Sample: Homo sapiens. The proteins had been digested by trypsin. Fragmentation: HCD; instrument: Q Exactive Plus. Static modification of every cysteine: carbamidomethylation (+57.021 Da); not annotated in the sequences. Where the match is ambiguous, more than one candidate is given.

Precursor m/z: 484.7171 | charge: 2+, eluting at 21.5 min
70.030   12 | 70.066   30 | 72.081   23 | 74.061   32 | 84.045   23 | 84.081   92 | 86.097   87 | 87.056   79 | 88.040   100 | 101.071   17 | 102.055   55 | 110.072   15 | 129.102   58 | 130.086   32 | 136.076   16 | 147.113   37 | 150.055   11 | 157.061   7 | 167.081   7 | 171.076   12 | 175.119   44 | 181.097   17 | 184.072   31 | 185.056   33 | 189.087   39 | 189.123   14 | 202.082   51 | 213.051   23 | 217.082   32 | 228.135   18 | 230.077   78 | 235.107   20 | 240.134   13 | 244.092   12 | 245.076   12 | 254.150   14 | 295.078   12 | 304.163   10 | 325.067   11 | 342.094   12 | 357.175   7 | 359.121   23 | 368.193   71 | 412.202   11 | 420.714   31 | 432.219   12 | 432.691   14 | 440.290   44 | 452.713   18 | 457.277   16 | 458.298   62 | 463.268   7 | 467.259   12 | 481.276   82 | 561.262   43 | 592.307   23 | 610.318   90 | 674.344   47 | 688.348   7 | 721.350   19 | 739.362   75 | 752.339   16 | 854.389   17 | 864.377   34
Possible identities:
1) SEM[Oxidation]NVNMK, tentative, 45%
2) SEMNVNM[Oxidation]K, tentative, 40%
Too few site-determining ions to place the modification firmly.
Protein: Hepatocyte growth factor receptor (MET, P08581)
Species: Homo sapiens
Explained peaks, taking the likeliest candidate:
immonium K-NH3 84.081
immonium N 87.056
y1-H2O 129.102
immonium E 102.055
a2 189.087
y1 147.113
y1-NH3 130.086
b2 217.082
immonium V 72.081
immonium E-H2O 84.045
prec-CH4SO^2 452.713
y6 752.339
y7-NH3^2 432.691
y6-CH4SO 688.348